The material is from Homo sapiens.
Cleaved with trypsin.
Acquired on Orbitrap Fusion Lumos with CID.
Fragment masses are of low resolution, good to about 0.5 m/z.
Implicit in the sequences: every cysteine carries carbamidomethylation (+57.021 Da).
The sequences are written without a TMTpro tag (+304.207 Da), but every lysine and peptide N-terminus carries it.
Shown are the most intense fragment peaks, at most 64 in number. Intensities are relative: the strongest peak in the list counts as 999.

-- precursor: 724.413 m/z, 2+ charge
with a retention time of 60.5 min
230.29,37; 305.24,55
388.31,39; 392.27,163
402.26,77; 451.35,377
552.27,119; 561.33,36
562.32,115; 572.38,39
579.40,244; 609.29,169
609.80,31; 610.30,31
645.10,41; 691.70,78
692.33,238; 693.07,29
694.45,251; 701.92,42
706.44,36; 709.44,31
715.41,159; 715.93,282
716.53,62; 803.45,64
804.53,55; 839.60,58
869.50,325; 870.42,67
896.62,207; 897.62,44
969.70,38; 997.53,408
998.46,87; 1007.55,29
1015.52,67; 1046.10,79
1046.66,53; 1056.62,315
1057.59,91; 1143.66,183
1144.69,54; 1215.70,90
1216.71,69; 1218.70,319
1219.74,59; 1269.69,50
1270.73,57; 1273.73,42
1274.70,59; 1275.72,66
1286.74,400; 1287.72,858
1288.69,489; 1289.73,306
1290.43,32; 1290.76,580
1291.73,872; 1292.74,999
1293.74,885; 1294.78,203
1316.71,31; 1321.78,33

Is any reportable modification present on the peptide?
No, nothing to report.

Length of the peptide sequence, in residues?
7 residues.

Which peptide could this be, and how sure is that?
SCGLFQK 98%

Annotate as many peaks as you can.
392.27  b1
451.35  y1
552.27  b2
561.33  y2-H2O
562.32  y2-NH3
579.40  y2
609.29  b3
694.45  a4
709.44  y3-NH3
715.41  prec-H2O++
839.60  y4
869.50  b5
870.42  b5 isotope
896.62  y5
897.62  y5 isotope
997.53  b6
998.46  b6 isotope
1056.62  y6
1057.59  y6 isotope

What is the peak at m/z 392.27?
Assignment for m/z 392.27: b1, i.e. the first residue (S), charge 1+.

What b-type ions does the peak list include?
b1, b2, b3, b5 and b6.